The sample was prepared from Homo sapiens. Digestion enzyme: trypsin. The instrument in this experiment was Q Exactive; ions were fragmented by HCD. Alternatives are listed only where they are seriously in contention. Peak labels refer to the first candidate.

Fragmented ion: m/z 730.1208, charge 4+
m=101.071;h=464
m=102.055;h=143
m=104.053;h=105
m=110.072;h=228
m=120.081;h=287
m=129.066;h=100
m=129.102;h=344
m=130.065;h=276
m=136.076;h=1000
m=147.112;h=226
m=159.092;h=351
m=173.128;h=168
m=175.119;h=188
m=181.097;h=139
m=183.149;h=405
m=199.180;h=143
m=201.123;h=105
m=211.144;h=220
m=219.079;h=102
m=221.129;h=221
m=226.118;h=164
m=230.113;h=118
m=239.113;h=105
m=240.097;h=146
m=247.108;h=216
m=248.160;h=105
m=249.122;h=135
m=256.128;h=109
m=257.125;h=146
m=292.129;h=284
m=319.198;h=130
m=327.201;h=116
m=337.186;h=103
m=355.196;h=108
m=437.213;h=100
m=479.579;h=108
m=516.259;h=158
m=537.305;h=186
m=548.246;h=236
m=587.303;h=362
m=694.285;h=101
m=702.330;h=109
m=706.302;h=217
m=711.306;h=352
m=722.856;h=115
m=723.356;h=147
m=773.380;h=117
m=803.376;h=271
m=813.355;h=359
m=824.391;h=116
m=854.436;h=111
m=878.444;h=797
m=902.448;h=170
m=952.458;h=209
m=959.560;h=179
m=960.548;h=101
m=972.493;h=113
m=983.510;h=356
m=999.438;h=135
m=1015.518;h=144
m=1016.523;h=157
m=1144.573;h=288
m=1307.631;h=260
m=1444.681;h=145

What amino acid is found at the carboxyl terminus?
R, arginine.

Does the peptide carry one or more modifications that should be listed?
Nope.

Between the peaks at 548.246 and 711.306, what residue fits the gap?
The difference is 163.060, which corresponds to tyrosine (Y), residue mass 163.063.

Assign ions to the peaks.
{"175.119": "y1", "516.259": "y4", "587.303": "y5", "702.330": "y6", "803.376": "y7", "902.448": "y8", "1015.518": "y9", "1144.573": "y10", "1307.631": "y11", "1444.681": "y12", "722.856": "y12++", "773.380": "y13++", "878.444": "y15++", "983.510": "y17++", "292.129": "b2", "548.246": "b4", "711.306": "b5", "824.391": "b6", "952.458": "b7", "694.285": "b5-NH3", "173.128": "int(VT-CO)", "183.149": "int(PL-CO)", "201.123": "int(VT)", "211.144": "int(PL)", "226.118": "int(QP)", "239.113": "int(TH)", "257.125": "int(QQ)", "101.071": "immonium Q", "102.055": "immonium E", "110.072": "immonium H", "120.081": "immonium F", "136.076": "immonium Y", "723.356": "y12++ iso1", "1016.523": "y9 iso1"}

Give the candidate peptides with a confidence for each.
YQQQYLQPLPLTHYELVTDAFGHR (almost certain)

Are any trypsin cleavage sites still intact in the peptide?
None.

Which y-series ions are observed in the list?
y1, y4, y5, y6, y7, y8, y9, y10, y11, y12, y13, y15 and y17.